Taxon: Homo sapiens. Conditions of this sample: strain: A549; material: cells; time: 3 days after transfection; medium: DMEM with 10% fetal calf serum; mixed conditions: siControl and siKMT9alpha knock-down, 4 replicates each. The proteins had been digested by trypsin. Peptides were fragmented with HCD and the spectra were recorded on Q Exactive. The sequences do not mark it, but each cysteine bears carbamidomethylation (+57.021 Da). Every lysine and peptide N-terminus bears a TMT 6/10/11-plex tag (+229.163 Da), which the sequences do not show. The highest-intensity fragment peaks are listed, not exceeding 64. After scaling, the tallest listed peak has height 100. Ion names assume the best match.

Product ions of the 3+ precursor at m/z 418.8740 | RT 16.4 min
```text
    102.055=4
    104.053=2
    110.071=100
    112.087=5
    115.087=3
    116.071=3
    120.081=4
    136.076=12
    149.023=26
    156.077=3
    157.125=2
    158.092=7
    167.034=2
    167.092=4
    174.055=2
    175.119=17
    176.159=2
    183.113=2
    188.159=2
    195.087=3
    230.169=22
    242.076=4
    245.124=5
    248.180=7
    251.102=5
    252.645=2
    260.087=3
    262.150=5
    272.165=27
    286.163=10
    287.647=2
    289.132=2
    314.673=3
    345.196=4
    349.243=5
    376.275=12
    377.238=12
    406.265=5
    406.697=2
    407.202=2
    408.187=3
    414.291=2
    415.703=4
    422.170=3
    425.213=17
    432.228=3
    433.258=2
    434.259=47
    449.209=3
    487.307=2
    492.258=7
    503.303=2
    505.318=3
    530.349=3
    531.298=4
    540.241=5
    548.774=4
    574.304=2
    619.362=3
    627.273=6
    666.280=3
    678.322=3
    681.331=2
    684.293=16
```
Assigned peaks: immonium H (110.071); immonium R-NH3 (112.087); immonium F (120.081); immonium Y (136.076); y1-NH3+ (158.092); int GH-CO (167.092); y1+ (175.119); int GH (195.087); tag ion (230.169); int GSD-H2O (242.076); y2-NH3+ (245.124); int YS (251.102); int GSD (260.087); y2+ (262.150); b3++ (286.163); b4++ (314.673); a1+ (349.243); b1+ (377.238); a2+ (406.265); b6-H2O++ (406.697); y3-H2O+ (407.202); y3-NH3+ (408.187); b6++ (415.703); y3+ (425.213); b2+ (434.259); y4+ (540.241); y5+ (627.273); y6-H2O+ (666.280); y6+ (684.293)
Assignment: FGHGSDYSR
Probability: 99%
Other candidates: none in contention
Elemental formula: C52[13C]4H80N15[15N]O17; Theoretical neutral mass: 1253.5992 Da; Mass error: +0.8 ppm; Backbone bonds with an ion: 8 of 8; Protein: SAFB-like transcription modulator (SLTM, Q9NWH9); Protein's organism: Homo sapiens; Residues the ladder does not order: none